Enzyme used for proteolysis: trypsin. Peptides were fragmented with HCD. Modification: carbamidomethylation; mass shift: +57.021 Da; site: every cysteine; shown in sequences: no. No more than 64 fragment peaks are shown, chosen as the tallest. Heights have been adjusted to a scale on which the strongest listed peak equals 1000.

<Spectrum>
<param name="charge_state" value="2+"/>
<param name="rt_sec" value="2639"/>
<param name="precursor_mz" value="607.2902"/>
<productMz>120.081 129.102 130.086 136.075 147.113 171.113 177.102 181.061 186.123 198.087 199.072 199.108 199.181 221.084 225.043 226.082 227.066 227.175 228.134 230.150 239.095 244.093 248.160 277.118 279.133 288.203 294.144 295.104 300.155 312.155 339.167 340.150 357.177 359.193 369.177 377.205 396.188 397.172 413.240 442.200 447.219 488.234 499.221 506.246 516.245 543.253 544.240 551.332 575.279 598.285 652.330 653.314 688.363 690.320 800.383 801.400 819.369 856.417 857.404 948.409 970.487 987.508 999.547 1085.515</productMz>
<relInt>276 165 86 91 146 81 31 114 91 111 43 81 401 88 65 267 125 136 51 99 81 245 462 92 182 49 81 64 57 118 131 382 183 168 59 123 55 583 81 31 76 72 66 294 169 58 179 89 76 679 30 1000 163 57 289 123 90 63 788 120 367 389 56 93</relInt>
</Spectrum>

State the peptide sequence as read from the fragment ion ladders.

Given a precursor m/z of 607.2902 and a charge of 2+, the neutral mass equals 1212.566 Da.

y-ion series, C-terminus onward, starting at 19.018 (water plus a proton):
y1 147.113: +128.095 = K
y2 248.160: +101.047 = T
y3 377.205: +129.045 = E
y4 506.246: +129.041 = perhaps E
y5 653.314: +147.068 = F
y6 800.383: +147.069 = F
y7 857.404: +57.021 = G
y8 970.487: +113.083 = L/I
y9 1085.515: +115.028 = D
Spacing between the final y ion and MH+: 128.06 = Q

b series, read from the N-terminus, starting from a proton (1.007):
b2 244.093: +243.086 = a gap consistent with D + Q, or E + N, or G + W
b3 357.177: +113.084 = L/I

Reading, N- to C-terminus: QDLGFF<gap 129.041>ETK (unresolved stretches are given as masses). Any L could be I.

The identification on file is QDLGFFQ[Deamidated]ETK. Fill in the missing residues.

Q[Deamidated] accounts for the 129.041 gap (calc. 129.043).
The peptide's calculated mass is 1212.566 Da.

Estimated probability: 99%
Ion assignments:
- 653.314: y5
- 857.404: y7
- 598.285: parent-H2O(2+)
- 397.172: b4-NH3
- 248.160: y2
- 340.150: b3-NH3
- 970.487: y8
- 506.246: y4
- 800.383: y6
- 120.081: imm F
- 226.082: b2-H2O
- 244.093: b2
- 357.177: b3
- 544.240: b5-NH3
- 359.193: y3-H2O
- 129.102: y1-H2O
- 147.113: y1
- 339.167: b3-H2O
- 227.066: b2-NH3
- 377.205: y3
- 948.409: b8-H2O
- 230.150: y2-H2O
- 1085.515: y9
- 277.118: int. FQ[Deamidated]
- 819.369: b7-H2O
- 130.086: y1-NH3
- 171.113: int. LG
- 488.234: y4-H2O
- 690.320: b6-H2O
- 396.188: b4-H2O